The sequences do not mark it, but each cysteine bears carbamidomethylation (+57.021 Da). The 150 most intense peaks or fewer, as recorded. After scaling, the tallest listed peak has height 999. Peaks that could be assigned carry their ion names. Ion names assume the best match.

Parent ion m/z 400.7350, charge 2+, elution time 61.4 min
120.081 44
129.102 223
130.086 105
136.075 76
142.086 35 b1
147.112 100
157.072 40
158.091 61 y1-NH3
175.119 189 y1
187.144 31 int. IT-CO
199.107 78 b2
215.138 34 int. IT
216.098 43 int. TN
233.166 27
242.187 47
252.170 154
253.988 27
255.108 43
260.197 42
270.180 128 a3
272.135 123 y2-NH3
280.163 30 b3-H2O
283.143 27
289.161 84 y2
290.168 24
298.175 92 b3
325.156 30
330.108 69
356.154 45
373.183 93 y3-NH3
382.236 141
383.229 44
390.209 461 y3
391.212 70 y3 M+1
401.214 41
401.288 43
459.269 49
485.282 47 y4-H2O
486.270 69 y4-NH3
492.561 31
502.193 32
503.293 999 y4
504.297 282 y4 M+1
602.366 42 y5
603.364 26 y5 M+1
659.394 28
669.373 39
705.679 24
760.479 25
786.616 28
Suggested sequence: (fo)-IGVITNR - probable, 90%
PTMs: formylation on the N-terminus
Calculated mass: 799.4552 Da
Explained intensity: 65%
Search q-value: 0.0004
Precursor neutral mass: 799.455 Da
Residues whose order the peaks leave open: none

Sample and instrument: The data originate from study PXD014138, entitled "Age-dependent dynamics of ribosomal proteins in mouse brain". Sample: Mus musculus. Sample details: strain: CD-1 IGS. Enzymatic digestion was performed using trypsin. Acquisition was done on Orbitrap Fusion.